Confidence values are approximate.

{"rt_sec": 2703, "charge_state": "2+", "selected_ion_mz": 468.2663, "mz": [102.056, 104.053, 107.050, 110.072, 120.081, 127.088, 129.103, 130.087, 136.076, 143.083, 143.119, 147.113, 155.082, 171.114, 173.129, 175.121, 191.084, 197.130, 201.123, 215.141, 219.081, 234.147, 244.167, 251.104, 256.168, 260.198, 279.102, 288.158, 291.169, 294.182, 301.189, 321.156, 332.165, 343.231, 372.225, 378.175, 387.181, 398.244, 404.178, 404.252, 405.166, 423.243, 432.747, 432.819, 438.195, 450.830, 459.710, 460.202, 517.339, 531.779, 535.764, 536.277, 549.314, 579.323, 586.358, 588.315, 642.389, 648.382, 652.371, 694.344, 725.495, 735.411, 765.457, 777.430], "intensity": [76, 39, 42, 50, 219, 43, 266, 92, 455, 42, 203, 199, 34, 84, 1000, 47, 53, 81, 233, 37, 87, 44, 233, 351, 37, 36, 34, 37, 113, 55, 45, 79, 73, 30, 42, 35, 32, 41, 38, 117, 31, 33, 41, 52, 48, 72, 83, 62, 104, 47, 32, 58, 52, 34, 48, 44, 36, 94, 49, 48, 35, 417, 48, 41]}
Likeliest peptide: SLSMILGSK 99%
Bonds covered: 7 of 8; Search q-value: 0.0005; Protein: Mitochondrial RNA-splicing protein MRS1 (MRS1, P07266)
Matched peaks:
147.113 → y1
234.147 → y2
291.169 → y3
404.252 → y4
517.339 → y5
648.382 → y6
735.411 → y7
201.123 → b2
288.158 → b3
129.103 → y1-H2O
130.087 → y1-NH3
173.129 → a2
332.165 → int(LSM)
104.053 → Imm-M

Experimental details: Organism: Saccharomyces cerevisiae. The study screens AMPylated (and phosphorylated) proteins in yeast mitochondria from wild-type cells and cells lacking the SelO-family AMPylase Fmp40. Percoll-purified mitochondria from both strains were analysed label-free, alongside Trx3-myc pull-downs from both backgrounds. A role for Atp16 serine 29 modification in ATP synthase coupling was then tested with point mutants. Conditions of this sample: material: mitochondria; genotype: fmp40 deletion; method: Orbitrap Exploris 480, DDA positive mode. The digest was prepared with trypsin. Precursors were fragmented using HCD.